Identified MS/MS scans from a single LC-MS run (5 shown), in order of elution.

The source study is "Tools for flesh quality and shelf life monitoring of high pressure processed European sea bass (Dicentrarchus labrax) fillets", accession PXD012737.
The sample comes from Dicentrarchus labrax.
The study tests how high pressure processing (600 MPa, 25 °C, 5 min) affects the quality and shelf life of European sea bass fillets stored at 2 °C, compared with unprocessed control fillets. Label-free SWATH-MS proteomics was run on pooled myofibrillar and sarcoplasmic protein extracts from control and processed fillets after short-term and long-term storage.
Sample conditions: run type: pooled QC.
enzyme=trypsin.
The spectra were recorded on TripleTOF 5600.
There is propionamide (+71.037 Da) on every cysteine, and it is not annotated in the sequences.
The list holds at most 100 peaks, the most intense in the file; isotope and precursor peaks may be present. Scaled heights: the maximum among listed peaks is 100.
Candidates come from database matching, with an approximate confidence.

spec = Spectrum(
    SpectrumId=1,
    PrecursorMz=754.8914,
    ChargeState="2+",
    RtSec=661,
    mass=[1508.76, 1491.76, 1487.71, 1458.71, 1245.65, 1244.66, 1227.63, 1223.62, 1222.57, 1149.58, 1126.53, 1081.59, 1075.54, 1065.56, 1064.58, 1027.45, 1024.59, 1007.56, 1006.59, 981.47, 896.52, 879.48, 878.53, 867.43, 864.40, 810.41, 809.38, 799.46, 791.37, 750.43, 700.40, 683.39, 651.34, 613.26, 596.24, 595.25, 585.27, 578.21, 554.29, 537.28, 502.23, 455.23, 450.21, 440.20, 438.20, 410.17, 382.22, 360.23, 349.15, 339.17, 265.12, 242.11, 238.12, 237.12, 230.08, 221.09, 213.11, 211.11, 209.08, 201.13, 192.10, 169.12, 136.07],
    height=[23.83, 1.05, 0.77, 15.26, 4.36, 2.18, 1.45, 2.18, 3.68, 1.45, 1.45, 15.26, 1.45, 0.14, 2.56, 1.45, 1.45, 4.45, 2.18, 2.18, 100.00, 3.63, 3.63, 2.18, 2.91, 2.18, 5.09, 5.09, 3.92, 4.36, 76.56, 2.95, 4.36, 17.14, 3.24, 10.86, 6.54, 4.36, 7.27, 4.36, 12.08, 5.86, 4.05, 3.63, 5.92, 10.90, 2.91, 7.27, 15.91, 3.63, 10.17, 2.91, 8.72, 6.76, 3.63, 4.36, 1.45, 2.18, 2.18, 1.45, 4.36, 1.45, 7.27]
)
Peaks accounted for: 360.23 y3 +NVK, 700.40 y7, 799.46 y8 +V, 896.52 y9 +P, 1024.59 y10 +Q, 1081.59 y11 +G, 1244.66 y12 +Y, 265.12 b2 +YT, 613.26 b5 +YGQ, 809.38 b7 +PV, 1149.58 b11, 683.39 y7-NH3, 878.53 y9-H2O, 879.48 y9-NH3, 1006.59 y10-H2O, 1007.56 y10-NH3, 1064.58 y11-NH3, 1227.63 y12-NH3, 410.17 b3-H2O, 595.25 b5-H2O, 596.24 b5-NH3, 791.37 b7-H2O, 237.12 a2, 1508.76 parent, 349.15 internal-YGQ, 455.23 internal-PGSVN, 554.29 internal-PGSVNV, 136.07 imm Y
Top candidate: YTYGQPVPGSVNVK (secure, 99%)
Mods: none
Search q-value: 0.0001

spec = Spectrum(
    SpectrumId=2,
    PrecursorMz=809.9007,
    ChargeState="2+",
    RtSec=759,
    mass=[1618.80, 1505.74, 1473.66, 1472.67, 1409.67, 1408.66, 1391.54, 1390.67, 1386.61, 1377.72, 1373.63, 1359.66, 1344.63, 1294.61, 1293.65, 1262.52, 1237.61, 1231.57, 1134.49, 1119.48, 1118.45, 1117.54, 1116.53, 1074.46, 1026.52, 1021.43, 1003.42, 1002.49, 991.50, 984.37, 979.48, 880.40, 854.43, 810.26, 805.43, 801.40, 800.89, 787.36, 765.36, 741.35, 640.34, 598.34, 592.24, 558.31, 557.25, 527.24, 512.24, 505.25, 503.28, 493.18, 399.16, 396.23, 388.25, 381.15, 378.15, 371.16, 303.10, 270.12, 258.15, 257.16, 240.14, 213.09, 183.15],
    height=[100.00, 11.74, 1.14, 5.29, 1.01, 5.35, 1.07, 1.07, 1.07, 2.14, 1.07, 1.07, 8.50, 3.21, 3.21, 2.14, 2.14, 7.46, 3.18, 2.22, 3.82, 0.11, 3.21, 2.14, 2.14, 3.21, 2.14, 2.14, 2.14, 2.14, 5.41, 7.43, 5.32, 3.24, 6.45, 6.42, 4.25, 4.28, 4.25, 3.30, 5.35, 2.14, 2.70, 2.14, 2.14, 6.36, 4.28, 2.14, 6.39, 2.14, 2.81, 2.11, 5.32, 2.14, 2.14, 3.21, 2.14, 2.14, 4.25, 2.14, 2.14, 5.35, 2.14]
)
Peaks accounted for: 503.28 y4, 765.36 y6 +FD, 880.40 y7 +D, 979.48 y8 +V, 1293.65 y11 +GEK, 1408.66 y12 +D, 1505.74 y13 +P, 512.24 b5, 640.34 b6 +K, 854.43 b8 +VD, 1116.53 b10 +FD, 1231.57 b11 +D, 1344.63 b12 +I, 1472.67 b13 +Q, 258.15 y2-NH3, 1390.67 y12-H2O, 183.15 a2, 800.89 parent-H2O²⁺, 801.40 parent-NH3²⁺, 1618.80 parent, 1117.54 b10 iso1, 1473.66 b13 iso1
Top candidate: IPDGEKVDFDDIQK (secure, 99%)
Mods: none
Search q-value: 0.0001

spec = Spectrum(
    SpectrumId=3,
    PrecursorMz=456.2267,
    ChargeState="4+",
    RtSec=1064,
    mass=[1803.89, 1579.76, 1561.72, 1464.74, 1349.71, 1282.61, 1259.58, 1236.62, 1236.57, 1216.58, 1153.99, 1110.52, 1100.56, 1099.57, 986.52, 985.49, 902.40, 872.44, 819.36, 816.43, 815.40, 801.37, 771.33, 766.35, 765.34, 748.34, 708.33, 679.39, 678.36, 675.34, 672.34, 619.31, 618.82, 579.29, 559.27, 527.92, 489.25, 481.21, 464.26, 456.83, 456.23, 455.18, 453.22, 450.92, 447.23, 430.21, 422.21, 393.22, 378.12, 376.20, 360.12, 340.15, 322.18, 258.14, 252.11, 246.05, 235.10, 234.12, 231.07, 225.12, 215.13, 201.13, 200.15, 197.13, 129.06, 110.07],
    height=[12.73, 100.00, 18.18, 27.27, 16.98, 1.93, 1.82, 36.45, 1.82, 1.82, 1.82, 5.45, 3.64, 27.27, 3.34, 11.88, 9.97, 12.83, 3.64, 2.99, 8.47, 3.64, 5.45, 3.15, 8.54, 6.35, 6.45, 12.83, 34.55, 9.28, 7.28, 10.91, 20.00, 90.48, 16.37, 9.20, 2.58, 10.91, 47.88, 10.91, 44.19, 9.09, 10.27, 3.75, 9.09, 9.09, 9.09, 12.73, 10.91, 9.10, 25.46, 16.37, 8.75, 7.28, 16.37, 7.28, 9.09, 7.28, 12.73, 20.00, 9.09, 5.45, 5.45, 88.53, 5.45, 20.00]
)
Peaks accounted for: 322.18 y2 +FR, 393.22 y3 +A, 464.26 y4 +A, 579.29 y5 +D, 678.36 y6 +V, 872.44 y8 +GH, 1099.57 y10 +NI, 1236.62 y11 +H, 618.82 y11²⁺, 1349.71 y12 +I, 1464.74 y13 +D, 1579.76 y14 +D, 376.20 y3-NH3, 447.23 y4-NH3, 225.12 b2-H2O, 340.15 b3-H2O, 819.36 b7-H2O, 815.40 b15-H2O²⁺, 456.23 parent⁴⁺, 110.07 imm H
Top candidate: ELDDIHNIGHVDAAFR (secure, 99%)
Mods: none
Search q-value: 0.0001

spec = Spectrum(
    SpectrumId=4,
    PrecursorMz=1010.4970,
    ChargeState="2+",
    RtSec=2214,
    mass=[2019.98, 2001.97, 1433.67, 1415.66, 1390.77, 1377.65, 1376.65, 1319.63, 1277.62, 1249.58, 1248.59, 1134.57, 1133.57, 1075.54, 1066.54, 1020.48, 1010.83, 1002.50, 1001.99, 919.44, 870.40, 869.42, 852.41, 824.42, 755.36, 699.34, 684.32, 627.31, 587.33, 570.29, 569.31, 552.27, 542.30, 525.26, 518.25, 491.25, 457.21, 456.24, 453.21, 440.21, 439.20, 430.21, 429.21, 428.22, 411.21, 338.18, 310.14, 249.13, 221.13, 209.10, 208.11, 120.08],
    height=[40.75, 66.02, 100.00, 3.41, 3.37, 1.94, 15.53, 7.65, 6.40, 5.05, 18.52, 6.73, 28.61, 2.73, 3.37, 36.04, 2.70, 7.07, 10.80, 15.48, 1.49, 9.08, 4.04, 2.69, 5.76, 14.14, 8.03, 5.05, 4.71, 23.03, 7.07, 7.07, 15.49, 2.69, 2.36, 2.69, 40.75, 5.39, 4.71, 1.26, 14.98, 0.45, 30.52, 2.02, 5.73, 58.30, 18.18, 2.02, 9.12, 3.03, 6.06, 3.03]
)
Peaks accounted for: 338.18 y2 +YR, 453.21 y3 +D, 552.27 y4 +V, 699.34 y5 +F, 919.44 y7 +GY, 1020.48 y8 +T, 1133.57 y9 +I, 1248.59 y10 +D, 1319.63 y11 +A, 1376.65 y12 +G, 1433.67 y13 +G, 587.33 b5, 1415.66 y13-H2O, 208.11 b2-H2O, 310.14 b3-NH3, 457.21 b4-NH3, 569.31 b5-H2O, 570.29 b5-NH3, 627.31 b6-NH3, 684.32 b7-NH3, 755.36 b8-NH3, 869.42 b9-H2O, 870.40 b9-NH3, 1001.99 parent-NH3²⁺, 2019.98 parent, 1002.50 parent-NH3²⁺ iso1, 1134.57 y9 iso1, 1249.58 y10 iso1, 1377.65 y12 iso1
Top candidate: QPTFIGGADITGYFVDYR (secure, 99%)
Mods: none
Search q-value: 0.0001

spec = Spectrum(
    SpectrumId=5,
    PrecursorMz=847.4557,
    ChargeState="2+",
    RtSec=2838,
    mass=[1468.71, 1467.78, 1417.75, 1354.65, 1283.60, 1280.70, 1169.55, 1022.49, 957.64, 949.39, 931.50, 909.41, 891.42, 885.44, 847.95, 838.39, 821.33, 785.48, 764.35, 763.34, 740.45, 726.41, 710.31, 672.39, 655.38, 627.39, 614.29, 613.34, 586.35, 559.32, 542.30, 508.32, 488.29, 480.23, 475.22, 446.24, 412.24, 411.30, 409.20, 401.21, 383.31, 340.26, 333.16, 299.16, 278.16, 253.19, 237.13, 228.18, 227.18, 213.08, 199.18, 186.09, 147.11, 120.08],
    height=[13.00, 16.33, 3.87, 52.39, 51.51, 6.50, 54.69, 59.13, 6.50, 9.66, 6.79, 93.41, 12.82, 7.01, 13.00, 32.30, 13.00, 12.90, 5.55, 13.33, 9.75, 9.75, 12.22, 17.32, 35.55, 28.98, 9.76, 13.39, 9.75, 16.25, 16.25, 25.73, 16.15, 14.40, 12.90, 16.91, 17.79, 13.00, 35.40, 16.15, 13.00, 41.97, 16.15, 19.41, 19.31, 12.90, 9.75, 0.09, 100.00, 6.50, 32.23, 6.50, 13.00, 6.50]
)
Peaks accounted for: 278.16 y2 +MK, 409.20 y3 +M, 480.23 y4 +A, 710.31 y6 +TE, 838.39 y7 +Q, 909.41 y8 +A, 1022.49 y9 +L, 1169.55 y10 +F, 1283.60 y11 +N, 1354.65 y12 +A, 227.18 b2 +IL, 340.26 b3 +L, 411.30 b4 +A, 785.48 b7 +NFL, 891.42 y8-H2O, 508.32 b5-NH3, 655.38 b6-NH3, 199.18 a2, 186.09 internal-AN, 446.24 internal-LANF, 120.08 imm F
Top candidate: ILLANFLAQTEAMMK (secure, 99%)
Mods: none
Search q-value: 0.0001